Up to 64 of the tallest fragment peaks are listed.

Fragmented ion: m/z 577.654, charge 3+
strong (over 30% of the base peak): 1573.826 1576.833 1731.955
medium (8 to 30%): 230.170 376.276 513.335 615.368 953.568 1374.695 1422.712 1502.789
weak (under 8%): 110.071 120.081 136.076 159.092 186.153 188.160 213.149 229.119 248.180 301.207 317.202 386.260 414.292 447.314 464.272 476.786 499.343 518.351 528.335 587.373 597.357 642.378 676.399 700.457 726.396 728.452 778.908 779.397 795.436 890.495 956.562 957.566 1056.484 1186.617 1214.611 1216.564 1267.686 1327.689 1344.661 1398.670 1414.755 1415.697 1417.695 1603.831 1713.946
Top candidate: [TMT6plex]-SFWELIGEAAK[TMT6plex], carrying a sodium ion in place of a proton (+21.982 Da) at an undetermined site, tentative
Precursor neutral mass: 1729.940 Da
Peak labels: 120.081 (Imm-F) | 159.092 (Imm-W) | 230.170 (whole tag) | 317.202 (b1+) | 376.276 (y1+) | 447.314 (y2+) | 464.272 (b2+) | 476.786 (y7++) | 518.351 (y3+) | 726.396 (y5+) | 779.397 (b4+) | 1267.686 (y9+) | 1414.755 (y10+)

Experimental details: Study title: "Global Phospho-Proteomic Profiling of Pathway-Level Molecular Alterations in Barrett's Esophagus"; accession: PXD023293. The sample derives from Homo sapiens. Recorded for this sample: material: esophageal biopsy; multiplexed: Barrett's esophagus, paired adjacent normal and non-Barrett's control biopsies. Protease for the digest: trypsin. These spectra were measured on Q Exactive HF-X. Multiply charged fragments may be listed at their singly charged m/z, since the data were charge-deconvoluted.